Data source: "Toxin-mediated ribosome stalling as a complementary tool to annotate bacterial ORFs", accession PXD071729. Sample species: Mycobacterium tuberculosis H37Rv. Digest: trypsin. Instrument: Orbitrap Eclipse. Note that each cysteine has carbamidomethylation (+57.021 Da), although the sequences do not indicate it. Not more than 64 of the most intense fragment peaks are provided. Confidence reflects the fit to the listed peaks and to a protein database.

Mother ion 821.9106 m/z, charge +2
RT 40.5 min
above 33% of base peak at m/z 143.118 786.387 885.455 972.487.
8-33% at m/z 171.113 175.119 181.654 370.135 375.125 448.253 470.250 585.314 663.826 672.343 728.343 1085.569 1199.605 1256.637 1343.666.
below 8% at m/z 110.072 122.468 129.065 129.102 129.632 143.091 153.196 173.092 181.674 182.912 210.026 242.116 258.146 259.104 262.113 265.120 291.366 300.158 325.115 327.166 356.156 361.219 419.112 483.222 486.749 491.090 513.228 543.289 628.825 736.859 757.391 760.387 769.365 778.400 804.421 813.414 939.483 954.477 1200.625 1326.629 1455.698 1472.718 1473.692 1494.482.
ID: AVESGNLSVNSHSSVR - 99%
Modifications: none | Formula: C66H111N23O26 | Calculated monoisotopic mass: 1641.8071 Da | Matched intensity: 71% | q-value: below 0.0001 | Protein: Putative succinate-semialdehyde dehydrogenase [NADP(+)] 2 (aldC, O33340) | Protein's organism: Mycobacterium tuberculosis | Measured neutral mass: 1641.807 Da | Residues the ladder does not order: A1-V2, S14-V15
Fragment ions: y1 at 175.119 | y3 at 361.219 | y4 at 448.253 | y5 at 585.314 | y6 at 672.343 | y7 at 786.387 | y8 at 885.455 | y9 at 972.487 | y9^2 at 486.749 | y10 at 1085.569 | y10^2 at 543.289 | y11 at 1199.605 | y12 at 1256.637 | y12^2 at 628.825 | y13 at 1343.666 | y14 at 1472.718 | y14^2 at 736.859 | b2 at 171.113 | b3 at 300.158 | y7-NH3 at 769.365 | y9-H2O at 954.477 | y13-NH3 at 1326.629 | y13-NH3^2 at 663.826 | y14-NH3 at 1455.698 | y14-NH3^2 at 728.343 | a2 at 143.118 | internal-SGN at 259.104 | imm H at 110.072